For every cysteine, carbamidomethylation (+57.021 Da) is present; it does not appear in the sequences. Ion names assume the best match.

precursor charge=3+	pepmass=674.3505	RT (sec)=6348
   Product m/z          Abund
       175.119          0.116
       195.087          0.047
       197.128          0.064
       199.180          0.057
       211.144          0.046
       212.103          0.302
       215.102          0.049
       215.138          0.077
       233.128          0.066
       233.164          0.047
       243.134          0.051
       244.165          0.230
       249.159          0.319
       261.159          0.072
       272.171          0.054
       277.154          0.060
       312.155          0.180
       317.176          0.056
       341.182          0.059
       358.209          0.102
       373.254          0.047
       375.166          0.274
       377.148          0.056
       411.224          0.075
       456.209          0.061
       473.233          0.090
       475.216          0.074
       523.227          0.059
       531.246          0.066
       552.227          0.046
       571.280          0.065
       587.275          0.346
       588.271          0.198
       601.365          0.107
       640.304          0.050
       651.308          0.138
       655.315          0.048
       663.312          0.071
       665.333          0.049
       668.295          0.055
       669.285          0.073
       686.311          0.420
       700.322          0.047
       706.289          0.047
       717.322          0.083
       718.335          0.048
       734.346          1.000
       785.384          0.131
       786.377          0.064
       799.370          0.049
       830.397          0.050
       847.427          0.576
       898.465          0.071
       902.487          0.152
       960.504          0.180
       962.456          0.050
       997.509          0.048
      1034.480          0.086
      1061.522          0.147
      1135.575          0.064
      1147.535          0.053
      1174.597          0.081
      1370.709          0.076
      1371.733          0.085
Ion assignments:
197.128  PV internal
212.103  PN internal
215.102  VD internal
233.164  LF-CO internal
244.165  y2
249.159  a2
261.159  LF internal
277.154  b2
312.155  PVD internal
341.182  y3-NH3
358.209  y3
375.166  YPN internal
411.224  PVDV internal
456.209  y4-NH3
473.233  y4
475.216  YPVD internal
587.275  y5
651.308  b5
686.311  PNYPVD internal
717.322  y6-NH3
734.346  y6
830.397  b7-NH3
847.427  b7
960.504  y8
962.456  b8
1061.522  b9
1174.597  b10
1370.709  y12
Top hit: LYPNYPVDVLLFNDNPK
Confidence in the match: 99%
Mods: none | Error: -0.4 ppm | Matched intensity: 68% | Bond coverage: 11 of 16 | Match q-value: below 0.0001 | Observed mass: 2020.030 Da | Residues whose order the peaks leave open: L1-Y2, P3-Y5, P6-V7, P16-K17

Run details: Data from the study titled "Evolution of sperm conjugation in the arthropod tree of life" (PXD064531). Sample details: organism: Cuerna striata; material: spermatostyles (pooled from several males); extract: SDS-PAGE gel slice, in-gel tryptic digest; fraction: gel slice 2. The digesting enzyme was trypsin. Source instrument: Orbitrap Fusion Lumos.